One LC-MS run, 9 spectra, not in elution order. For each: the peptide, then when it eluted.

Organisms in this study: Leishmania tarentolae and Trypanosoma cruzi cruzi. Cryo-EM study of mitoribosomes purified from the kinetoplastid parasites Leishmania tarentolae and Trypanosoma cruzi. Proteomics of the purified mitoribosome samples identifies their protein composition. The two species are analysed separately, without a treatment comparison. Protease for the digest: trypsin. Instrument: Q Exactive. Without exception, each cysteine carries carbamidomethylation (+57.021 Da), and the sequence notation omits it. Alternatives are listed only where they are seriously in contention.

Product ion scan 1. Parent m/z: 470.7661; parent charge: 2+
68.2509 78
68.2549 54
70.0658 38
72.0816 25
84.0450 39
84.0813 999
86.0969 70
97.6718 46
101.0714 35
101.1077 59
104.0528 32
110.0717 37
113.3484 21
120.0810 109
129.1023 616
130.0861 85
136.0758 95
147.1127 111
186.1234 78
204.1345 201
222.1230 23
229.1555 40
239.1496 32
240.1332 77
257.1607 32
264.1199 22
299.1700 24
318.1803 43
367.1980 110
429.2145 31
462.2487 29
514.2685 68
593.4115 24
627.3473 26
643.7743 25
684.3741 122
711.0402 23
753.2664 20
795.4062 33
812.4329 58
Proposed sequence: KQGLFYGK (99%)
Peak annotations: Imm-Q-NH3 84.0450, Imm-K-NH3 84.0813, Imm-L/I 86.0969, Imm-Q 101.0714, a1 101.1077, Imm-F 120.0810, y1-H2O 129.1023, y1-NH3 130.0861, Imm-Y 136.0758, y1 147.1127, y2-H2O 186.1234, y2 204.1345, b2-H2O 239.1496, b2-NH3 240.1332, b2 257.1607, int QGL 299.1700, int GLF 318.1803, y3 367.1980, p-NH3^2+ 462.2487, y4 514.2685, y5 627.3473, y6 684.3741, y7-NH3 795.4062, y7 812.4329
RT (min): 45.0

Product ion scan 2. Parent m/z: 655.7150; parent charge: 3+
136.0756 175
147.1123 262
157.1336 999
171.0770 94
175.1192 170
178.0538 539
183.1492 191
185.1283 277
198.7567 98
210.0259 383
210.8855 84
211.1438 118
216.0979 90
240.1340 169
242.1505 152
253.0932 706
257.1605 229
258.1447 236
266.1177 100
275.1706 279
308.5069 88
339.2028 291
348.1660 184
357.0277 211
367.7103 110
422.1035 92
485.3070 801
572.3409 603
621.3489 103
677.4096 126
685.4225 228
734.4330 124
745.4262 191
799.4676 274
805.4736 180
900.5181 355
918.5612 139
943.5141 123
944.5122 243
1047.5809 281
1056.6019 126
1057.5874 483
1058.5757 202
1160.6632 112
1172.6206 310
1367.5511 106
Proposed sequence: ALKNIHGAIFTNLSPIQK (99%)
Peak annotations: y1 147.1123, a2 157.1336, int PI-CO 183.1492, b2 185.1283, int PI 211.1438, int TN 216.0979, int IQ 242.1505, y2-H2O 257.1605, y2-NH3 258.1447, y2 275.1706, b6^2+ 339.2028, y4 485.3070, y5 572.3409, b6 677.4096, y6 685.4225, b7 734.4330, y7 799.4676, b8 805.4736, y8 900.5181, b9 918.5612, y9 1047.5809, y10 1160.6632
RT (min): 98.7

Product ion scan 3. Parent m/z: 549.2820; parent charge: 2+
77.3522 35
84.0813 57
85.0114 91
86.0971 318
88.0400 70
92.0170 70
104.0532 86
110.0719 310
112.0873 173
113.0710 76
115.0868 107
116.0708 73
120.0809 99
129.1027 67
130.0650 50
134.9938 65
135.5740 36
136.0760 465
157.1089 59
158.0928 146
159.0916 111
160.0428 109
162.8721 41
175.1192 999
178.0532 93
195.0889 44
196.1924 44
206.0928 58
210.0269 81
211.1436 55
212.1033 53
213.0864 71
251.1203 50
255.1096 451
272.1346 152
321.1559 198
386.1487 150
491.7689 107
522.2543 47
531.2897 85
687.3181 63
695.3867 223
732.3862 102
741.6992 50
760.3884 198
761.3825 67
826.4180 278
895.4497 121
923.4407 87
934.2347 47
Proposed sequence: DRMFPLYR (98%)
Peak annotations: Imm-L/I 86.0971, a1 88.0400, Imm-M 104.0532, Imm-R-NH3 112.0873, Imm-F 120.0809, Imm-Y 136.0760, y1-H2O 157.1089, y1-NH3 158.0928, y1 175.1192, int PL 211.1436, b2-NH3 255.1096, b2 272.1346, y2-NH3 321.1559, b3-NH3 386.1487, y7^2+ 491.7689, y4-NH3 531.2897, y5 695.3867, a6 732.3862, b6 760.3884, y6 826.4180, a7 895.4497, b7 923.4407
RT (min): 90.1

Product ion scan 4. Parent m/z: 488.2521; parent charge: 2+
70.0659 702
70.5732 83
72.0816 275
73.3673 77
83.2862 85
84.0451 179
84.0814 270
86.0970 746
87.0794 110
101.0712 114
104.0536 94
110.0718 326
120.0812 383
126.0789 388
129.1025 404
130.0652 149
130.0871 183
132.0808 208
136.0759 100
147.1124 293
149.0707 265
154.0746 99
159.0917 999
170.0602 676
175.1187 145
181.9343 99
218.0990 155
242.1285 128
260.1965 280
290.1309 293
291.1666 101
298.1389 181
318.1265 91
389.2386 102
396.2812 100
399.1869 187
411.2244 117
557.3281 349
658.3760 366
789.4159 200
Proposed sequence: WMTPAELK (99%)
Peak annotations: Imm-P 70.0659, Imm-E-H2O 84.0451, Imm-K-NH3 84.0814, Imm-L/I 86.0970, Imm-M 104.0536, y1-H2O 129.1025, y1-NH3 130.0871, y1 147.1124, Imm-W 159.0917, y2 260.1965, a2 290.1309, int PAE 298.1389, b2 318.1265, y3 389.2386, int TPAE 399.1869, int PAEL 411.2244, y5 557.3281, y6 658.3760, y7 789.4159
RT (min): 89.8

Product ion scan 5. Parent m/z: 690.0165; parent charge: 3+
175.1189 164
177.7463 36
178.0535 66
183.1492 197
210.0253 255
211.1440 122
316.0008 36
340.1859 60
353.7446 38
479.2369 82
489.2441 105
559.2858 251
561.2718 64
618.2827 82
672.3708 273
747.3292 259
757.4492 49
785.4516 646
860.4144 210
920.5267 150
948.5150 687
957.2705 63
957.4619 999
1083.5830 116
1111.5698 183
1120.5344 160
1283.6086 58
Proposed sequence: RSTVDLLYYPLEENAER (99%)
Peak annotations: y1 175.1189, int PL-CO 183.1492, int PL 211.1440, int PLE 340.1859, y8^2+ 479.2369, y4 489.2441, b5 559.2858, y5 618.2827, b6 672.3708, y6 747.3292, b7 785.4516, y7 860.4144, a8 920.5267, b8 948.5150, y8 957.4619, a9 1083.5830, b9 1111.5698, y9 1120.5344, y10 1283.6086
RT (min): 122.5

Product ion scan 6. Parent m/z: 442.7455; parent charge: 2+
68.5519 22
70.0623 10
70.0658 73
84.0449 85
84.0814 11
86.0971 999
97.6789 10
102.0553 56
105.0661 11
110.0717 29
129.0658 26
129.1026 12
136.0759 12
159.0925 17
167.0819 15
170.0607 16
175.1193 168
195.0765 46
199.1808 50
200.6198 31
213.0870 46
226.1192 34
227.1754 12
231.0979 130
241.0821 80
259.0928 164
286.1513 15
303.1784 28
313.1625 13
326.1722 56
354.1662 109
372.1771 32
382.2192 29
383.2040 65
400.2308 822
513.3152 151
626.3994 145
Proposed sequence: EELLPQR (99%)
Peak annotations: Imm-P 70.0658, Imm-E-H2O 84.0449, Imm-L/I 86.0971, a1 102.0553, y1 175.1193, int LL-CO 199.1808, int PQ 226.1192, int LL 227.1754, a2 231.0979, b2-H2O 241.0821, b2 259.0928, y2-NH3 286.1513, y2 303.1784, b3-H2O 354.1662, b3 372.1771, y3-H2O 382.2192, y3-NH3 383.2040, y3 400.2308, y4 513.3152, y5 626.3994
RT (min): 56.5

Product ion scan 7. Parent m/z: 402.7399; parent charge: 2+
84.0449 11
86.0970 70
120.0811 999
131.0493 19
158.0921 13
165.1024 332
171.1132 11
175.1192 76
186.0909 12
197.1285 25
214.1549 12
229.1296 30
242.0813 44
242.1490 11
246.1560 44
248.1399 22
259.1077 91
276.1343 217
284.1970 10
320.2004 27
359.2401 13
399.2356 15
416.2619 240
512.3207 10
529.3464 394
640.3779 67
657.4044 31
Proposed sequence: FQIGLAR (99%)
Peak annotations: Imm-Q-NH3 84.0449, Imm-L/I 86.0970, Imm-F 120.0811, y1-NH3 158.0921, int IG 171.1132, y1 175.1192, int QI-CO 214.1549, y2-NH3 229.1296, int QI 242.1490, y2 246.1560, a2 248.1399, b2-NH3 259.1077, b2 276.1343, int IGL 284.1970, y3 359.2401, y4-NH3 399.2356, y4 416.2619, y5-NH3 512.3207, y5 529.3464, y6-NH3 640.3779, y6 657.4044
RT (min): 81.8

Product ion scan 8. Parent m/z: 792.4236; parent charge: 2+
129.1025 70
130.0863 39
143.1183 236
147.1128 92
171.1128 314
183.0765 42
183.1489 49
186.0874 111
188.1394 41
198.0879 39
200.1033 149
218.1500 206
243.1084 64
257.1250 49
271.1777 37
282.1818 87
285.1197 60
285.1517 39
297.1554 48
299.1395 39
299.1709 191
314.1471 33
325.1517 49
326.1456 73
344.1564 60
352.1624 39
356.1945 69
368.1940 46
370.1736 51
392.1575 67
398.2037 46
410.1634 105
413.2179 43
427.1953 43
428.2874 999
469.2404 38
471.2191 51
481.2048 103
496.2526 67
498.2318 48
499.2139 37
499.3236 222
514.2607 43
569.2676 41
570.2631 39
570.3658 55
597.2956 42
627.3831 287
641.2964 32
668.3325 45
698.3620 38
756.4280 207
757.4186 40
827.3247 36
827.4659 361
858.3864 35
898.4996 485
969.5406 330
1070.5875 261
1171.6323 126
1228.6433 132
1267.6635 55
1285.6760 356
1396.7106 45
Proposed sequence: VAQGGTTAAAEGAAPLAK (99%)
Peak annotations: y1-H2O 129.1025, y1-NH3 130.0863, a2 143.1183, y1 147.1128, b2 171.1128, int QG 186.0874, int AQ 200.1033, y2 218.1500, int QGG 243.1084, int AQG 257.1250, a3 271.1777, int APL 282.1818, int GAAP 297.1554, b3 299.1709, int AQGG 314.1471, int QGGT 344.1564, b4 356.1945, b5 413.2179, y4 428.2874, b6-H2O 496.2526, y5 499.3236, b6 514.2607, y6 570.3658, b7-H2O 597.2956, y7 627.3831, b8-H2O 668.3325, y16-H2O^2+ 698.3620, y8 756.4280, y9 827.4659, y10 898.4996, y11 969.5406, y12 1070.5875, y13 1171.6323, y14 1228.6433, y15-H2O 1267.6635, y15 1285.6760, y16-NH3 1396.7106
RT (min): 58.2

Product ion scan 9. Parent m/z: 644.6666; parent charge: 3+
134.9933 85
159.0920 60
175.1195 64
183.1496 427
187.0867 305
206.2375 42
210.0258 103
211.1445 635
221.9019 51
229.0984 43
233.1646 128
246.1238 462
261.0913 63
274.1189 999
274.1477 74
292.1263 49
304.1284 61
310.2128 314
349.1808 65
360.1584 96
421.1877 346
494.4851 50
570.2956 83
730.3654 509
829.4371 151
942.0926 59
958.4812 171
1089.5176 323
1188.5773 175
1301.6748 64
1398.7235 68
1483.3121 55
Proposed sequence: SWFIPLVMEVPFHSSR (99%)
Peak annotations: Imm-W 159.0920, y1 175.1195, int IP-CO 183.1496, int IP 211.1445, a2 246.1238, int ME 261.0913, b2 274.1189, int PLV 310.2128, y3 349.1808, int VME 360.1584, b3 421.1877, int PLVME 570.2956, y6 730.3654, y7 829.4371, y8 958.4812, y9 1089.5176, y10 1188.5773, y11 1301.6748, y12 1398.7235
RT (min): 138.1